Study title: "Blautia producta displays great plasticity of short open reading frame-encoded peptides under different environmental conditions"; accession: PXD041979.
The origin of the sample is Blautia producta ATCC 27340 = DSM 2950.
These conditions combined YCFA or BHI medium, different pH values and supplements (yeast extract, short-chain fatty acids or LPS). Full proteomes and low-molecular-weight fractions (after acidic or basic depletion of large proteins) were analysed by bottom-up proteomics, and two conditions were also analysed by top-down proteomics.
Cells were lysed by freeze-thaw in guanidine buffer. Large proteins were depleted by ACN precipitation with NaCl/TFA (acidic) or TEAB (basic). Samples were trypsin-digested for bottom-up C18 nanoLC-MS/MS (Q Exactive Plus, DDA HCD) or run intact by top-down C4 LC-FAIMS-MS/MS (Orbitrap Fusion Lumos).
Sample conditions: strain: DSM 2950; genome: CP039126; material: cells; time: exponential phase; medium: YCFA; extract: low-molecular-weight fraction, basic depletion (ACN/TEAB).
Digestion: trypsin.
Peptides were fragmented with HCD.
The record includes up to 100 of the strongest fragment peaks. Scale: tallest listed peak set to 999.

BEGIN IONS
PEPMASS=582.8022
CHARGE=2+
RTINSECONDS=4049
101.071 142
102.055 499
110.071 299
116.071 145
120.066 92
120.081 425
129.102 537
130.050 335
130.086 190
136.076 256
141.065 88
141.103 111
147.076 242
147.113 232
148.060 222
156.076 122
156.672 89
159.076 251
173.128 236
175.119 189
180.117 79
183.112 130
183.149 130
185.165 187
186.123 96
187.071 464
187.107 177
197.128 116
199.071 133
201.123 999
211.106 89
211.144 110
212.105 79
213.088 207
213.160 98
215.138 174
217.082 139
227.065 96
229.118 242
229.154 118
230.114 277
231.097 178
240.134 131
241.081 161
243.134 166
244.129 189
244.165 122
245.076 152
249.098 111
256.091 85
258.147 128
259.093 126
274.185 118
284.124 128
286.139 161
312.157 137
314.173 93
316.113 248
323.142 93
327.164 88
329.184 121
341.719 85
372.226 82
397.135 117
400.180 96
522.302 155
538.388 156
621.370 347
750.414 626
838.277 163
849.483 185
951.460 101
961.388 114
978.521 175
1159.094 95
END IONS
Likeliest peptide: GEEVEVFTVR
Conf.: fairly high, 90%
Modifications: none
Elemental formula: C51H81N13O18
Precursor error: +6.5 ppm
Share of listed intensity explained: 26%
Bond coverage: 7 of 9
Protein's organism: Blautia producta
Termini: one end was not made by the enzyme
Order not shown by the fragments: G1-E2, F7-T8
Peak labels:
  102.055 imm(E)
  120.081 imm(F)
  159.076 a2
  175.119 y1
  187.071 b2
  274.185 y2
  316.113 b3
  522.302 y4
  621.370 y5
  750.414 y6
  849.483 y7
  978.521 y8